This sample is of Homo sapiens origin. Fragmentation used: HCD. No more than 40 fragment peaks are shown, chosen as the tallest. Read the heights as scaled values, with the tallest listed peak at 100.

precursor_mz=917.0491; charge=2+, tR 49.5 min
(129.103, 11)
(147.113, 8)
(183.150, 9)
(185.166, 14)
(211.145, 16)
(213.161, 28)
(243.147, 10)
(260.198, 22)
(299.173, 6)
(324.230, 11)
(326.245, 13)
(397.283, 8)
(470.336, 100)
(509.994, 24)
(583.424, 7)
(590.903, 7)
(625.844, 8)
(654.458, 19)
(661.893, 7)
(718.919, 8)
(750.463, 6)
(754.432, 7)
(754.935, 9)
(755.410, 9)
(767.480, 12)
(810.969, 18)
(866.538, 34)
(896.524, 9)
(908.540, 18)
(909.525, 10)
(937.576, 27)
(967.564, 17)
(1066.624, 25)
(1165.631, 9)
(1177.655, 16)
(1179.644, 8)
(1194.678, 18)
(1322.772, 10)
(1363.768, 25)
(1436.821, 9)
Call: LVLANKQEAPDALPLLK
How sure: firm
PTMs: none
Precursor mass error: +3.6 ppm
Backbone bonds with an ion: 13 of 16
Protein: ADP-ribosylation factor-like protein 11 (ARL11, Q969Q4)
Taxon: Homo sapiens
Observed mass: 1832.084 Da
Peak labels:
* 147.113 = y1
* 260.198 = y2
* 470.336 = y4
* 583.424 = y5
* 654.458 = y6
* 866.538 = y8
* 937.576 = y9
* 1066.624 = y10
* 1194.678 = y11
* 1322.772 = y12
* 661.893 = y12(2+)
* 1436.821 = y13
* 718.919 = y13(2+)
* 754.432 = y14(2+)
* 810.969 = y15(2+)
* 213.161 = b2
* 326.245 = b3
* 397.283 = b4
* 767.480 = b7
* 896.524 = b8
* 967.564 = b9
* 1179.644 = b11
* 625.844 = b12(2+)
* 1363.768 = b13
* 129.103 = y1-18
* 1177.655 = y11-17
* 185.166 = a2
* 908.540 = parent-17(2+)
* 183.150 = int LP-28
* 211.145 = int LP
* 243.147 = int NK
* 299.173 = int LAN
* 324.230 = int LPL
* 754.935 = y14(2+) M+1